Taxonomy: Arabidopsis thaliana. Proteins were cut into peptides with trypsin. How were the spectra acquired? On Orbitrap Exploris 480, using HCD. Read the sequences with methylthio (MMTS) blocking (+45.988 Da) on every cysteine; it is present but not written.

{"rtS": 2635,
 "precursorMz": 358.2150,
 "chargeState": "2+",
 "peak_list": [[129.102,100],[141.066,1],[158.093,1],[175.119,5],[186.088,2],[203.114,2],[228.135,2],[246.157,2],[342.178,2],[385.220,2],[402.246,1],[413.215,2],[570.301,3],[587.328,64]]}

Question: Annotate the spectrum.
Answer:
- 587.33: y6
- 175.12: y1
- 570.30: y6-NH3
- 186.09: internal NA
- 385.22: y4-NH3
- 228.14: internal IGG
- 402.25: y4
- 158.09: y1-NH3

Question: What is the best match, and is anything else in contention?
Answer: KNAIGGR, strong, 90%; or KGNGIAR, very weak, 5%

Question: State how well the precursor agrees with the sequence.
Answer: The error is +2.5 ppm, given a calculated m/z of 358.2141.